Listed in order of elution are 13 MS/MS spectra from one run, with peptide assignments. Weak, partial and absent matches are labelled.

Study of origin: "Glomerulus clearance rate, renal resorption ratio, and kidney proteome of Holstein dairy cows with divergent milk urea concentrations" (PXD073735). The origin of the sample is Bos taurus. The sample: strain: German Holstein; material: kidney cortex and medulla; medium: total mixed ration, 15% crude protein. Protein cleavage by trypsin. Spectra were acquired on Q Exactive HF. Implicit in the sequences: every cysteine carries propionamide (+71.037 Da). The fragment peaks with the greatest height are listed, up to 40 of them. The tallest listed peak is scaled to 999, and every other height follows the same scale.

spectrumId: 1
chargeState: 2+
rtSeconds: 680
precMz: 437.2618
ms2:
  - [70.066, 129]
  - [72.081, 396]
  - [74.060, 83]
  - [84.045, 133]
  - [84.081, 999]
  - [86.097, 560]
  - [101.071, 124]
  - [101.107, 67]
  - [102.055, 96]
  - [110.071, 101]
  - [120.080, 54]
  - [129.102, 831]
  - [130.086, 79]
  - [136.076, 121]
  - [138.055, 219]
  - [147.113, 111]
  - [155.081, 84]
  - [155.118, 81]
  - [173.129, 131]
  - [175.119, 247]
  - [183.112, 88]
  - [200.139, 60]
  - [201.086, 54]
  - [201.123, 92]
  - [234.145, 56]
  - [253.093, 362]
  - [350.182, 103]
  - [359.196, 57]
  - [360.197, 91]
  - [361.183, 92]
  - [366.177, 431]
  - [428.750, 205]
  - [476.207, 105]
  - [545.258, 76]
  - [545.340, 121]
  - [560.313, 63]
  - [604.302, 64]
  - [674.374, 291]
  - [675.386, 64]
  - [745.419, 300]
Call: KAESVLAR (prob. 0.98)
Ion assignments:
72.08 → Imm-V
84.05 → Imm-E-H2O
84.08 → Imm-K-NH3
86.10 → Imm-L/I
101.11 → a1
102.06 → Imm-E
175.12 → y1
183.11 → b2-NH3
200.14 → b2
428.75 → p-NH3^2
545.34 → y5
745.42 → y7

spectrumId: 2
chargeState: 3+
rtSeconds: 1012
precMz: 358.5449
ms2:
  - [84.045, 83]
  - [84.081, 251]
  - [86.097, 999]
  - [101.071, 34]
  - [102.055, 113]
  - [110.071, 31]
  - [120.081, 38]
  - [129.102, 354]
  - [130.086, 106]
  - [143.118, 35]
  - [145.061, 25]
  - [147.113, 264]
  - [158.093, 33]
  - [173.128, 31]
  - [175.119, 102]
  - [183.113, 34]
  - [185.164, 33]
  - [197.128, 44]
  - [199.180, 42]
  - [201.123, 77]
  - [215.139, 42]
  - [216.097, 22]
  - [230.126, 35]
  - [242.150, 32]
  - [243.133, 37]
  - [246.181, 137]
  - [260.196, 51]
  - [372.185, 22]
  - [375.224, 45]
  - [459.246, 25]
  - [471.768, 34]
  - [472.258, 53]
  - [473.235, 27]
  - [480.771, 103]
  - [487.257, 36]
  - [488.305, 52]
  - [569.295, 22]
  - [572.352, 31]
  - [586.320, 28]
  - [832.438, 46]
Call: IKSQELEVK (prob. 0.99)
Ion assignments:
84.05 → Imm-E-H2O
84.08 → Imm-K-NH3
86.10 → Imm-L/I
101.07 → Imm-Q
102.06 → Imm-E
129.10 → y1-H2O
130.09 → y1-NH3
147.11 → y1
215.14 → EL-CO internal
216.10 → SQ internal
243.13 → EL internal
246.18 → y2
375.22 → y3
471.77 → y8-H2O^2
472.26 → y8-NH3^2
473.24 → KSQE internal
480.77 → y8^2
488.31 → y4
569.30 → b5-NH3
586.32 → b5
832.44 → y7

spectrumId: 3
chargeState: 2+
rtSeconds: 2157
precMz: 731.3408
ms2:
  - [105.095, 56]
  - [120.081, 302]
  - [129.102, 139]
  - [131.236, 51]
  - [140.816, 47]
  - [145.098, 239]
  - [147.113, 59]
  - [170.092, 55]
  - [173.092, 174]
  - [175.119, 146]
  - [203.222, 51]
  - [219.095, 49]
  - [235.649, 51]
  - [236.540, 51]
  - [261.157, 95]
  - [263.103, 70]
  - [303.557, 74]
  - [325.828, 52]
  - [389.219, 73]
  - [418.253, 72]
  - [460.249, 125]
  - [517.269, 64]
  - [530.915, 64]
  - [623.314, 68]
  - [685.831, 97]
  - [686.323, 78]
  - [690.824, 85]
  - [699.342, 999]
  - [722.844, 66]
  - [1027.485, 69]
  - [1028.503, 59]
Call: TAFDGTM[Oxidation]VYAQNK (prob. 0.99)
Ion assignments:
120.08 → Imm-F
129.10 → y1-H2O
145.10 → a2
147.11 → y1
173.09 → b2
261.16 → y2
389.22 → y3
460.25 → y4
623.31 → y5
699.34 → p-CH4SO^2
1027.49 → y9

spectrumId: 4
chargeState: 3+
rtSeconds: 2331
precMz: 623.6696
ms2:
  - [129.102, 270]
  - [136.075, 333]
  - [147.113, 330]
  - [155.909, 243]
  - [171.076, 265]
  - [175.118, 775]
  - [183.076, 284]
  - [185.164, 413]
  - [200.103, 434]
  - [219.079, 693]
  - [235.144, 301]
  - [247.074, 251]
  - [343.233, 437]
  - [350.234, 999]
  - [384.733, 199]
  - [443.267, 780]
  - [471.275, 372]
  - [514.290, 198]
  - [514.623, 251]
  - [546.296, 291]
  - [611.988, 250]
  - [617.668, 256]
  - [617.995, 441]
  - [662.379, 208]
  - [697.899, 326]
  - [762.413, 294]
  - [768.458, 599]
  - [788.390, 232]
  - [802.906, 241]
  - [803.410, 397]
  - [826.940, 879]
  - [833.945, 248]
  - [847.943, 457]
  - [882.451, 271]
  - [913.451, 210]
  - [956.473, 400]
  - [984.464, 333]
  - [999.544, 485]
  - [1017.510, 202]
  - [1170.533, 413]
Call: AQEEAGRLEADRLAALR (prob. 0.90)
Ion assignments:
175.12 → y1
183.08 → b2-NH3
200.10 → b2
350.23 → y6^2
443.27 → y8^2
514.29 → y14^3
514.62 → y14^3 isotope
617.67 → p-H2O^3
618.00 → p-NH3^3
662.38 → y12-NH3^2
697.90 → y13-NH3^2
762.41 → y14-NH3^2
826.94 → y15-NH3^2
847.94 → b16^2
956.47 → a9
984.46 → b9
1170.53 → b11

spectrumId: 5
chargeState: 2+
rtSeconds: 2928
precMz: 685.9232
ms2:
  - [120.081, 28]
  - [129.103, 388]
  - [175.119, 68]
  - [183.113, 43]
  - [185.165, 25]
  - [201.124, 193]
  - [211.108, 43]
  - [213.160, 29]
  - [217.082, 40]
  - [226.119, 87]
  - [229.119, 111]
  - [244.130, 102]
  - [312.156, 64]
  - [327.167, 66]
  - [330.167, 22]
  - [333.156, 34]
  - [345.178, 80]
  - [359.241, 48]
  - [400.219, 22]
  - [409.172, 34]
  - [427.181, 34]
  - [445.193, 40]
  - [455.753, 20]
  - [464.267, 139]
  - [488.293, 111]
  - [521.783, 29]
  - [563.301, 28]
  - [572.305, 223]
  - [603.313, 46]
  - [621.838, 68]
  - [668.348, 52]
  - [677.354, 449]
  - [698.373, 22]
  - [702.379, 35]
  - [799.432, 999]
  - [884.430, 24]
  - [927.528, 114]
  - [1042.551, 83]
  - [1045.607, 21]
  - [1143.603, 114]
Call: VIISLQLTAEKR (prob. 0.55); or something else (prob. 0.45)
Ion assignments:
175.12 → y1
185.17 → a2
213.16 → b2
1045.61 → y9

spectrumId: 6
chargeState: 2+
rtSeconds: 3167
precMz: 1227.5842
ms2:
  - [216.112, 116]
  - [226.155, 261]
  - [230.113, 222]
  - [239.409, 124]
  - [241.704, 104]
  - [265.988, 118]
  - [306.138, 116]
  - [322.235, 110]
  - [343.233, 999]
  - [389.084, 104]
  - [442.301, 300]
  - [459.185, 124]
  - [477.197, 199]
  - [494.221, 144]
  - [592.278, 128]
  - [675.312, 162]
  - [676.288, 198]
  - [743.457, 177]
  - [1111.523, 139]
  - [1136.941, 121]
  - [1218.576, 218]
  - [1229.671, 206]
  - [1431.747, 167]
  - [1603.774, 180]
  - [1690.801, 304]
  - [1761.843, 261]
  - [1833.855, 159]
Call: QTYTQAASGDSDQGSDVSLTVPKV (prob. 0.90)
Ion assignments:
226.16 → PK internal
230.11 → b2
343.23 → y3
442.30 → y4
477.20 → b4-NH3
494.22 → b4
675.31 → b6-H2O
676.29 → b6-NH3
743.46 → y7
1218.58 → p-H2O^2
1229.67 → y12
1603.77 → y16
1690.80 → y17
1761.84 → y18

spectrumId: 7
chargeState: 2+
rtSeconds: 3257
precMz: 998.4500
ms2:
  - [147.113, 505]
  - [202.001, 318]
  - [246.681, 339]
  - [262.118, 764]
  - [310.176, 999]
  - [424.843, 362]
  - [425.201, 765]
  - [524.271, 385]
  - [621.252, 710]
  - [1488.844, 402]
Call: FNSGTYNNQWM[Oxidation]IVDYK (prob. 0.90)
Ion assignments:
147.11 → y1
262.12 → b2
310.18 → y2
425.20 → y3
524.27 → y4

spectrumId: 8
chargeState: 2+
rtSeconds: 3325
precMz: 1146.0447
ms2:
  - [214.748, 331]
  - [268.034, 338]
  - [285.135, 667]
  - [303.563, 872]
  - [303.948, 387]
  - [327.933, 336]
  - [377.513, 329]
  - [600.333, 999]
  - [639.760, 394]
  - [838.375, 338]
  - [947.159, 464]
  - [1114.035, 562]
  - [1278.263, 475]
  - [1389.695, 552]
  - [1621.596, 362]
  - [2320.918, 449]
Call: HFENGM[Oxidation]AVAQFLESNPQVEK (prob. 0.60); or something else (prob. 0.40)
Ion assignments:
285.14 → b2
600.33 → y5
1114.04 → p-CH4SO^2
1389.70 → y12

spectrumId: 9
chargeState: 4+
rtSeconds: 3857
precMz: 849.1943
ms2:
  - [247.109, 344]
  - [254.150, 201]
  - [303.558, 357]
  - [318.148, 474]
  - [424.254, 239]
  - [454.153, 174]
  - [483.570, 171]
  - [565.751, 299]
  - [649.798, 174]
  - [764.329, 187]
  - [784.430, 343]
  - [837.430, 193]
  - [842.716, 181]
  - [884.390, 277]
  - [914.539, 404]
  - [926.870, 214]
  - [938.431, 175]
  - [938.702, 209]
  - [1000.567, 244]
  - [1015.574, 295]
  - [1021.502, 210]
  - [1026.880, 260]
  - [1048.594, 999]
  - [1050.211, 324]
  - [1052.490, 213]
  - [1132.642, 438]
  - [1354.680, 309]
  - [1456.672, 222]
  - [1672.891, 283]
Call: M[Oxidation]VAVQNYHGNPAPPTKPALTFQTGDVIELLR (prob. 0.60); or something else (prob. 0.40)
Ion assignments:
247.11 → b2
254.15 → b3-CH4SO
318.15 → b3
424.25 → PPTK internal
565.75 → b10^2
649.80 → b12^2
914.54 → y8
1015.57 → y9
1048.59 → y19^2
1132.64 → y21^2

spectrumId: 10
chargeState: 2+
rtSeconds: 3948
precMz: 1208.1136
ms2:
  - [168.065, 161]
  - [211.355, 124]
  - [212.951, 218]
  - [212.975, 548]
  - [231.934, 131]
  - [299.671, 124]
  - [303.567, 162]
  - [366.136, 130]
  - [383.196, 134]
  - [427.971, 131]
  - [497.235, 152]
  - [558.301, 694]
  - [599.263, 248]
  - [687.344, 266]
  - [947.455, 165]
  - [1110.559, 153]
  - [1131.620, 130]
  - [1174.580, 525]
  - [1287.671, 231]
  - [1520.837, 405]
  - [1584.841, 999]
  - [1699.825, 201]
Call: QSLADTTNPSLINIM[Oxidation]IEPQGTR (prob. 0.90)
Ion assignments:
383.20 → b4-NH3
497.24 → b5-H2O
558.30 → y5
599.26 → b6-NH3
687.34 → y6
947.46 → y8
1110.56 → b11-H2O
1174.58 → y10
1287.67 → y11
1520.84 → y14-CH4SO
1584.84 → y14

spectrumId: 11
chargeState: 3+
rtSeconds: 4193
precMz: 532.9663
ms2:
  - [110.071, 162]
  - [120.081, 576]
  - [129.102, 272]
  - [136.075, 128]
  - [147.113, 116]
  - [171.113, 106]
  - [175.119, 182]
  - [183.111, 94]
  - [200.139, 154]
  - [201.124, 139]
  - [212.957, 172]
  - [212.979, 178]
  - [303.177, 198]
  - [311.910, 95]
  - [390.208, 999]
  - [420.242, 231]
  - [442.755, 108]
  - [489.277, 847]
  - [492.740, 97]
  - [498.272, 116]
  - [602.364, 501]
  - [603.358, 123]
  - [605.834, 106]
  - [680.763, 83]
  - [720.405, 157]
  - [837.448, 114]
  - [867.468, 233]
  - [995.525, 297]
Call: LGLIHDAFQLVSAGR (prob. 0.99)
Ion assignments:
110.07 → Imm-H
120.08 → Imm-F
171.11 → b2
175.12 → y1
303.18 → y3
390.21 → y4
489.28 → y5
498.27 → b9^2
602.36 → y6
720.41 → b7
867.47 → b8
995.53 → b9

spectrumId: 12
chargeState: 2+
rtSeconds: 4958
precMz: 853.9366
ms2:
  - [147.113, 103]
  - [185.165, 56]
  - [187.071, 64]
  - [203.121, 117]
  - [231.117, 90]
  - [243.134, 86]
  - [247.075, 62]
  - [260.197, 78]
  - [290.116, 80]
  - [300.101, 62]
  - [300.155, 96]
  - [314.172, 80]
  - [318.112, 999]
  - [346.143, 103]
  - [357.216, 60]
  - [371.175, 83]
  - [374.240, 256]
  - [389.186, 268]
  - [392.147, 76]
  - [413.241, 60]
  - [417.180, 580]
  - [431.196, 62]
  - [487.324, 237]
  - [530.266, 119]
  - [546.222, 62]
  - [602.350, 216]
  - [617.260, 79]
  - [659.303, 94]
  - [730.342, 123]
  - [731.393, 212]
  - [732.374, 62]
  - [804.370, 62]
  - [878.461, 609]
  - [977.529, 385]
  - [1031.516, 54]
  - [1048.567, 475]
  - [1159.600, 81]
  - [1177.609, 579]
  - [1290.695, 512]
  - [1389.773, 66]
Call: ADMVIEAVFEDLNLK (prob. 0.99)
Ion assignments:
147.11 → y1
187.07 → b2
203.12 → MV-CO internal
231.12 → MV internal
243.13 → IE internal
247.08 → DM internal
260.20 → y2
290.12 → a3
300.10 → b3-H2O
300.16 → EAV internal
314.17 → IEA internal
318.11 → b3
346.14 → DMV internal
357.22 → y3-NH3
374.24 → y3
389.19 → a4
392.15 → FED internal
413.24 → VIEA internal
417.18 → b4
487.32 → y4
530.27 → b5
602.35 → y5
659.30 → b6
730.34 → b7
731.39 → y6
878.46 → y7
977.53 → y8
1048.57 → y9
1159.60 → y10-H2O
1177.61 → y10
1290.70 → y11
1389.77 → y12

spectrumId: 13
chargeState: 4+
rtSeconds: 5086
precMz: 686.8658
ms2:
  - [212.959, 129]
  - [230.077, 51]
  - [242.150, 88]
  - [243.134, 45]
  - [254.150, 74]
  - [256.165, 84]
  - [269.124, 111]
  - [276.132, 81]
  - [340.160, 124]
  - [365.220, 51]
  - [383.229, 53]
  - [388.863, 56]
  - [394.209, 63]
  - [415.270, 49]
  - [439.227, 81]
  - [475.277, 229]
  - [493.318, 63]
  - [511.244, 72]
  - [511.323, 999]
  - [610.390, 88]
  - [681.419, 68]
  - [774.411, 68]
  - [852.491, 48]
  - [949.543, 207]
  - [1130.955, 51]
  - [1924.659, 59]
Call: GTLQQFVDNFFQSVLAPGNAVPPAVK (prob. 0.60); or something else (prob. 0.40)
Ion assignments:
230.08 → DN internal
242.15 → LQ internal
254.15 → b3-H2O
256.17 → y5^2
269.12 → PGN internal
276.13 → QF internal
340.16 → APGN internal
365.22 → AVPP internal
439.23 → PGNAV internal
475.28 → y10^2
511.24 → b5-NH3
511.32 → y5
610.39 → y6
774.41 → b7
852.49 → y9
949.54 → y10